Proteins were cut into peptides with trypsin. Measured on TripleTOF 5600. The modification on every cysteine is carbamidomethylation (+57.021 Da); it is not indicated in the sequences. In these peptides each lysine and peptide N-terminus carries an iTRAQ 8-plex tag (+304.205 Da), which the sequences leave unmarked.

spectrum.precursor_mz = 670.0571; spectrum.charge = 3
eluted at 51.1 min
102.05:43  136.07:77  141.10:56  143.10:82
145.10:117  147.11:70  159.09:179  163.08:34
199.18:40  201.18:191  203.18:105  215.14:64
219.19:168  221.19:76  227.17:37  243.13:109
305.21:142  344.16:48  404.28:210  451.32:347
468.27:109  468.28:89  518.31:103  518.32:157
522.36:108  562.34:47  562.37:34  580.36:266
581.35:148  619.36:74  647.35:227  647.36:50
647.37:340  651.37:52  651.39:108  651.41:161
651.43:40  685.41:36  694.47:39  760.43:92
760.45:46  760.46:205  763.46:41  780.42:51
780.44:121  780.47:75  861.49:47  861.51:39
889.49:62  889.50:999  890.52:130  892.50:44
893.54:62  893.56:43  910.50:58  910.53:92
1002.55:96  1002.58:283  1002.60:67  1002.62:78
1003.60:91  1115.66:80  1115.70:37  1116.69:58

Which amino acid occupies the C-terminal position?
The residue is lysine (K).

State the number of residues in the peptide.
Length: 12 residues.

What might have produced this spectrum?
VNELELLLEAEK
Posterior probability: 0.99

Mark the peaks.
immonium E	102.05
b1	404.28
y1	451.32
b2	518.32
y2-H2O	562.34
y2	580.36
a3	619.36
b3	647.36
y3	651.41
b4	760.45
y4	780.44
b5	889.50
y5	893.54
b6	1002.58
b7	1115.66